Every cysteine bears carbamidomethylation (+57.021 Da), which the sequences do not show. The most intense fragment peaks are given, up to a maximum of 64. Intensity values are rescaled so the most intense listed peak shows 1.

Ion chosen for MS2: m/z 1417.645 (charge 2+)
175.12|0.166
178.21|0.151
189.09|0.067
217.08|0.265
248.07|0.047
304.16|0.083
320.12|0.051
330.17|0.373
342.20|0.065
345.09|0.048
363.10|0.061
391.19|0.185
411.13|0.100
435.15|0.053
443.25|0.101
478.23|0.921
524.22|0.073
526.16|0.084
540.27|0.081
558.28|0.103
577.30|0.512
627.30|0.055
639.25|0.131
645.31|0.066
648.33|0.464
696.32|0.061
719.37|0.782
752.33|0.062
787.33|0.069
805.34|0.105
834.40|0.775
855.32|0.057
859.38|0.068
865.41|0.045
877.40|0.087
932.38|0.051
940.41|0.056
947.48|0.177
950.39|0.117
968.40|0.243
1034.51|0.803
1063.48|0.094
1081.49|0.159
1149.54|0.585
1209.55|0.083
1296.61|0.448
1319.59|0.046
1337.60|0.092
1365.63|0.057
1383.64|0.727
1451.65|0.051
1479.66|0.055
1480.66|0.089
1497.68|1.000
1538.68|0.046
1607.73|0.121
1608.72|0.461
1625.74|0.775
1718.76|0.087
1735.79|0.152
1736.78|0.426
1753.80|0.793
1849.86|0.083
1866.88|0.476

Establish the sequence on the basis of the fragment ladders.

The precursor sits at m/z 1417.645 with charge 2+, so the neutral mass is 2833.275 Da.

y ladder from the C-terminus, baseline water + proton = 19.018:
y1 175.12: +156.10 = R
y2 304.16: +129.04 = E
y3 391.19: +87.03 = S
y4 478.23: +87.04 = S
y5 577.30: +99.07 = V
y6 648.33: +71.03 = A
y7 719.37: +71.04 = A
y8 834.40: +115.03 = D
y9 947.48: +113.08 = L/I
y10 1034.51: +87.03 = S
y11 1149.54: +115.03 = D
y12 1296.61: +147.07 = F
y13 1383.64: +87.03 = S
y14 1497.68: +114.04 = N
y15 1625.74: +128.06 = Q
y16 1753.80: +128.06 = Q
y17 1866.88: +113.08 = L/I
MH+ - last y ion: 967.40 = an unread stretch

b series, N-terminal end first, starting from the mass of a proton (1.007):
b2 217.08: +216.07 = a gap that could be D + T, or E + S
b3 330.17: +113.09 = L/I
b4 443.25: +113.08 = L/I
b5 558.28: +115.03 = D
b6 645.31: +87.03 = S
b7 805.34: +160.03 = C(+57.02)
b8 968.40: +163.06 = Y
b9 1081.49: +113.09 = L/I
b10 1209.55: +128.06 = Q
b11 1337.60: +128.05 = Q
b12 1451.65: +114.05 = N
b13 1538.68: +87.03 = S

So far the sequence reads <216.07>LLDSCYLQQNSFDSLDAAVSSER, with masses in place of the unread parts. Any L could be I.

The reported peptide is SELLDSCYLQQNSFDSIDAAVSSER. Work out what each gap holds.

- SE: calculated 216.075, observed 216.07
Whole peptide: calculated 2833.271 Da, measured 2833.275.

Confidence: 99%
Identified fragments: y1 = 175.12 | y2 = 304.16 | y3 = 391.19 | y4 = 478.23 | y5 = 577.30 | y6 = 648.33 | y7 = 719.37 | y8 = 834.40 | y9 = 947.48 | y10 = 1034.51 | y11 = 1149.54 | y12 = 1296.61 | y13 = 1383.64 | y14 = 1497.68 | y15 = 1625.74 | y16 = 1753.80 | y16++ = 877.40 | y17 = 1866.88 | b2 = 217.08 | b3 = 330.17 | b4 = 443.25 | b5 = 558.28 | b6 = 645.31 | b7 = 805.34 | b8 = 968.40 | b9 = 1081.49 | b10 = 1209.55 | b11 = 1337.60 | b12 = 1451.65 | b13 = 1538.68 | y13-H2O = 1365.63 | y14-H2O = 1479.66 | y14-NH3 = 1480.66 | y15-H2O = 1607.73 | y15-NH3 = 1608.72 | y16-H2O = 1735.79 | y16-NH3 = 1736.78 | y17-NH3 = 1849.86 | b5-H2O = 540.27 | b6-H2O = 627.30 | b7-H2O = 787.33 | b8-H2O = 950.39 | b9-H2O = 1063.48 | b11-H2O = 1319.59 | a2 = 189.09 | a8 = 940.41 | int(SC) = 248.07 | int(LLD) = 342.20 | int(DSC-H2O) = 345.09 | int(DSC) = 363.10 | int(SCY) = 411.13 | int(SCYL) = 524.22 | int(DSCY) = 526.16